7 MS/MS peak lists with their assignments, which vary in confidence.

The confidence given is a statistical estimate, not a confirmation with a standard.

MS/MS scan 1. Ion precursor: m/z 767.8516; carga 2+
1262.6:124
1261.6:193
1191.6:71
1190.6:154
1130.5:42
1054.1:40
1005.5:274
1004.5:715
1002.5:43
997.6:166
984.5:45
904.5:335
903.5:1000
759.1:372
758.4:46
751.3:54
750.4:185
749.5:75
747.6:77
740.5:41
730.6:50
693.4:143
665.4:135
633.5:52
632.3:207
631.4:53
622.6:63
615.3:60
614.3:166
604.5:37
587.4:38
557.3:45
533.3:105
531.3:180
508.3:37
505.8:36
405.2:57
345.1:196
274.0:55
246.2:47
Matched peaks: 405.2 (y3+), 533.3 (y5+), 693.4 (y6+), 903.5 (y8+), 1004.5 (y9+), 1190.6 (y10+), 1261.6 (y11+), 631.4 (y11++), 274.0 (b2+), 345.1 (b3+), 531.3 (b4+), 632.3 (b5+), 1002.5 (b8+), 1130.5 (b10+), 614.3 (b5-H2O+), 984.5 (b8-H2O+), 246.2 (a2+), 604.5 (a5+), 759.1 (precursor-H2O++), 904.5 (y8+ iso1), 1005.5 (y9+ iso1), 1191.6 (y10+ iso1), 1262.6 (y11+ iso1)
Candidates, best first:
1. C(+57.02)LAE(+57.02)TPLC(+57.02)GATER (probable, 90%)
Modifications: carbamidomethylation on C1, carbamidomethylation on E4 and carbamidomethylation on C8
Chemical formula: C61H103N19O23S2
Share of listed intensity explained: 79%
Neutral mass: 1533.689 Da

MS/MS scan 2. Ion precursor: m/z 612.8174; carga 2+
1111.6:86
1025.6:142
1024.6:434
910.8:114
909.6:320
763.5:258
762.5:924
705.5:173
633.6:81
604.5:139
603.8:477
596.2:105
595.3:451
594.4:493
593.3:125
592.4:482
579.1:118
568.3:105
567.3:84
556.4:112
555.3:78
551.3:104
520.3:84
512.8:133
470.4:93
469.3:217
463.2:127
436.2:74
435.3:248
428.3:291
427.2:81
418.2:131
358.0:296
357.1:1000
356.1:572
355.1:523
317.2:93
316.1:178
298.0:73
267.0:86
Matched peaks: 418.2 (y4+), 592.4 (y5+), 705.5 (y6+), 762.5 (y7+), 909.6 (y8+), 1024.6 (y9+), 512.8 (y9++), 1111.6 (y10+), 556.4 (y10++), 316.1 (b3+), 463.2 (b4+), 520.3 (b5+), 298.0 (b3-H2O+), 435.3 (a4+), 603.8 (precursor-H2O++), 593.3 (y5+ iso1), 763.5 (y7+ iso1), 1025.6 (y9+ iso1)
Candidates, best first:
1. LSDFGLC(+71.04)TGLK (probable, 90%)
Modifications: propionamide on C7
Chemical formula: C54H89N13O17S
Share of listed intensity explained: 46%
Neutral mass: 1223.620 Da

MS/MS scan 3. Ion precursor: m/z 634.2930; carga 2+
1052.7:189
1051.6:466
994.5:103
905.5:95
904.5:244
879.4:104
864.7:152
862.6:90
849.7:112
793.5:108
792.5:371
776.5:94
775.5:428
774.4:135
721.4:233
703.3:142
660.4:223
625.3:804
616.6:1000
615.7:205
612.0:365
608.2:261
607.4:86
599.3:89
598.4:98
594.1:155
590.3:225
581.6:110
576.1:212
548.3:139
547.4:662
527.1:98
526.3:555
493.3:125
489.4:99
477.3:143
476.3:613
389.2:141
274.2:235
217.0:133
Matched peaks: 274.2 (y2+), 389.2 (y3+), 476.3 (y4+), 547.4 (y5+), 660.4 (y6+), 775.5 (y7+), 904.5 (y8+), 1051.6 (y9+), 526.3 (y9++), 217.0 (b2+), 493.3 (b4+), 608.2 (b5+), 721.4 (b6+), 792.5 (b7+), 879.4 (b8+), 994.5 (b9+), 590.3 (b5-H2O+), 703.3 (b6-H2O+), 774.4 (b7-H2O+), 625.3 (precursor-H2O++), 477.3 (y4+ iso1), 548.3 (y5+ iso1), 776.5 (y7+ iso1), 793.5 (b7+ iso1), 905.5 (y8+ iso1), 1052.7 (y9+ iso1)
Candidates, best first:
1. SEFEDLASDVR (secure, 99%)
Modifications: none
Chemical formula: C53H82N14O22
Share of listed intensity explained: 71%
Neutral mass: 1266.571 Da

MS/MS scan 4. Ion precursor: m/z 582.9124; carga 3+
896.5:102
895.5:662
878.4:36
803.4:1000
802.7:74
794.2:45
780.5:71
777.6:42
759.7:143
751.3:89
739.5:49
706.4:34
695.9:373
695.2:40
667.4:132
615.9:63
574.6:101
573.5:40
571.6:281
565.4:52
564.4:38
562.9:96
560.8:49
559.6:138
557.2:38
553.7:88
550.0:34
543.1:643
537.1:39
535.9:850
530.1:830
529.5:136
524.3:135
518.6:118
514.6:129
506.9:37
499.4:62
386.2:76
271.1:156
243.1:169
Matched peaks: 543.1 (y4+), 706.4 (y5+), 550.0 (y8++), 695.2 (y10++), 759.7 (y11++), 535.9 (y12+++), 559.6 (y13+++)
Candidates, best first:
1. AASQC(+57.02)MFC(+71.04)AYVC(+57.02)HK (outside chance, 35%)
Neutral mass: 1745.715 Da

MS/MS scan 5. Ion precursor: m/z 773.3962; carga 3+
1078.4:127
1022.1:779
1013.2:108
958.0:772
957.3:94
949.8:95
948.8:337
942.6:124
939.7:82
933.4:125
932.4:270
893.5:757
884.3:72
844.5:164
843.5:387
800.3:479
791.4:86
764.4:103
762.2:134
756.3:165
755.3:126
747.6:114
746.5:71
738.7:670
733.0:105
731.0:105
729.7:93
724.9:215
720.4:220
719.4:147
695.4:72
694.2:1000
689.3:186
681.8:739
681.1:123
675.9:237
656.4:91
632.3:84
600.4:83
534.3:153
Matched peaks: 632.3 (y5+), 746.5 (y6+), 843.5 (y7+), 942.6 (y8+), 694.2 (y11++), 534.3 (b4+), 720.4 (b6+), 932.4 (b8+), 738.7 (b12++), 681.8 (b17+++ or y17+++), 844.5 (y7+ iso1), 933.4 (b8+ iso1)
Candidates, best first:
1. YLKEGEPDHH(+57.02)IVPNVEKEK (outside chance, 35%)
2. YLKEGEPDH(+57.02)HIVPNVEKEK (outside chance, 35%)
Too few site-determining ions to place the modification firmly.
Neutral mass: 2317.167 Da

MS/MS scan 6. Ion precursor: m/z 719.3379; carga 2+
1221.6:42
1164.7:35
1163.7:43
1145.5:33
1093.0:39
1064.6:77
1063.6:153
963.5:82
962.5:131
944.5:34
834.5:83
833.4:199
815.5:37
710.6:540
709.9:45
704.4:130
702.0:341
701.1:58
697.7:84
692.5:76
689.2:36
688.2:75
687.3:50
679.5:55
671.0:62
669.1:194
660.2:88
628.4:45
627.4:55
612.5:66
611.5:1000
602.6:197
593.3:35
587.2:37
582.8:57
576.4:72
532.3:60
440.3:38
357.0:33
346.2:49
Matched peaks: 346.2 (y3+), 576.4 (y5+), 704.4 (y6+), 833.4 (y7+), 962.5 (y8+), 1063.6 (y9+), 532.3 (y9++), 582.8 (y10++), 1221.6 (y11+), 611.5 (y11++), 669.1 (y12++), 687.3 (y6-NH3+), 815.5 (y7-H2O+), 944.5 (y8-H2O+), 602.6 (y11-H2O++), 357.0 (b4-H2O+), 587.2 (b6-H2O+), 1145.5 (b11-H2O+), 710.6 (precursor-H2O++), 834.5 (y7+ iso1)
Candidates, best first:
1. TN(+0.98)GTTEEQTEAKK (secure, 99%)
Modifications: deamidation on N2
Chemical formula: C57H96N16O27
Share of listed intensity explained: 69%
Neutral mass: 1436.661 Da

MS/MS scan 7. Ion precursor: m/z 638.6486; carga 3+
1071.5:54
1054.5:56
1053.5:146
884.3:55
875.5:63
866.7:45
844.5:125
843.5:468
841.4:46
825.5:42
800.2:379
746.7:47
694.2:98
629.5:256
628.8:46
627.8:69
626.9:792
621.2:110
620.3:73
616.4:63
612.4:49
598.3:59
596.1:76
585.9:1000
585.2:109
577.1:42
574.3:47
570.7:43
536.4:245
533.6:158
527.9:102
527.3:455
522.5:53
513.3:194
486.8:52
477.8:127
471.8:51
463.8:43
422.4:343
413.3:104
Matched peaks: 843.5 (y7+), 422.4 (y7++), 471.8 (y8++), 694.2 (y11++), 800.2 (y13++), 413.3 (b4+), 486.8 (b8++), 1071.5 (b9+), 536.4 (b9++), 585.2 (b10++), 825.5 (y7-H2O+), 841.4 (b7-H2O+), 477.8 (b8-H2O++), 1053.5 (b9-H2O+), 527.3 (b9-H2O++), 875.5 (b15-H2O++), 533.6 (y13+++ or y4+), 844.5 (y7+ iso1), 1054.5 (b9-H2O+ iso1)
Candidates, best first:
1. EGEPDH(+57.02)HIVPNVEKEK (outside chance, 35%)
2. EGEPDHH(+57.02)IVPNVEKEK (outside chance, 35%)
3. EGEPD(+57.02)HHIVPNVEKEK (outside chance, 5%)
Too few site-determining ions to place the modification firmly.
Neutral mass: 1912.924 Da

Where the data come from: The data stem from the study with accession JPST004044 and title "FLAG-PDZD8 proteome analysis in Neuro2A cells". Sampled organism(s): Mus musculus. The study identifies proteins that associate with PDZD8 in mouse neuroblastoma Neuro2A cells. FLAG-PDZD8 complexes were immunopurified from cells stably expressing FLAG-PDZD8 or a control vector, and peptides found in the control were subtracted to define PDZD8 interactors. For digestion, trypsin was used. Instrument used: LTQ Orbitrap. Fragment tolerance: 0.5 m/z.